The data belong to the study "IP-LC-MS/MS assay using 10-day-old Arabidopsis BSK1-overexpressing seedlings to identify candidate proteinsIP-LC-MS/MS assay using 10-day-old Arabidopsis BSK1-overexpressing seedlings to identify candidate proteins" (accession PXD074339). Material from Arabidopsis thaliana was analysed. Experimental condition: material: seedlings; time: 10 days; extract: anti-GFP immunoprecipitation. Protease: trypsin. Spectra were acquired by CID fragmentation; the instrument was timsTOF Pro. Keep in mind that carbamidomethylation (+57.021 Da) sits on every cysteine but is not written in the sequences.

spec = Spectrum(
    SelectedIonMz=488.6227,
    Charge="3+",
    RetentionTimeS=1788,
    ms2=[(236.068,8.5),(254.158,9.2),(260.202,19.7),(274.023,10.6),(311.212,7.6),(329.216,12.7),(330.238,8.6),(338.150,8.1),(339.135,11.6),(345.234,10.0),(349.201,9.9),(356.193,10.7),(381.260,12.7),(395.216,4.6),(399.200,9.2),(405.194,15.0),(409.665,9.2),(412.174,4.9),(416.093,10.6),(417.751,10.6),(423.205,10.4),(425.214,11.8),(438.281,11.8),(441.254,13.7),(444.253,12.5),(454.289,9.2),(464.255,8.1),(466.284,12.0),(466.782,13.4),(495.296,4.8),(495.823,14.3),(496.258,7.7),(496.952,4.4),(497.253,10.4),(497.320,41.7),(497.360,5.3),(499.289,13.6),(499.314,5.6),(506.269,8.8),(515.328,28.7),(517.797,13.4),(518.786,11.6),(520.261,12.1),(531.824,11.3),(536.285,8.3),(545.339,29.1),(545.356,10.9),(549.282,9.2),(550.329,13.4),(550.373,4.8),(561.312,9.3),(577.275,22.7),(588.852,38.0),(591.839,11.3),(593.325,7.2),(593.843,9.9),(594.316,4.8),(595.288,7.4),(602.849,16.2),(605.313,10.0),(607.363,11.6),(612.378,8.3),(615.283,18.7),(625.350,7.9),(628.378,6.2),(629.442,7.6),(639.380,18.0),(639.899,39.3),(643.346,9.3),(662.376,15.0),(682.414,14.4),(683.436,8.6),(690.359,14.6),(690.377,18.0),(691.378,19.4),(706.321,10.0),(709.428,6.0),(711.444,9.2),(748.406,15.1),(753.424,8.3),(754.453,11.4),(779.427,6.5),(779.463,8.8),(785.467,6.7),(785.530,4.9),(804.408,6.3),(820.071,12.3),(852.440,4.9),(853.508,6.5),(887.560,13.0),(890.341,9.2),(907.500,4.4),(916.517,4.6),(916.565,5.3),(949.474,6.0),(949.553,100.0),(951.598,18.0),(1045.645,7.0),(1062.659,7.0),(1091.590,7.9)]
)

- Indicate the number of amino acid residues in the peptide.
  14 residues long.

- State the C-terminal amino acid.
  Lysine (K)

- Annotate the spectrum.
  260.202 (y2), 545.339 (y5), 753.424 (y7), 949.553 (y9), 1062.659 (y10), 531.824 (y10^2), 639.380 (y12^2), 515.328 (b5), 612.378 (b6), 711.444 (b7), 517.797 (b10^2), 1091.590 (b11), 602.849 (b12^2), 417.751 (y8-H2O^2), 466.284 (y9-H2O^2), 497.320 (b5-H2O), 593.843 (b12-H2O^2), 594.316 (b12-NH3^2), 423.205 (internal VAHD), 577.275 (internal PVAHDG), 466.782 (y9-H2O^2+i)

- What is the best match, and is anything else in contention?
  {"SVSKLPVAHDGLLK": "99%"}

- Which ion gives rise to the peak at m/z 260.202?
  The m/z 260.202 peak is y2, meaning the last 2 residues (LK), charge 1+.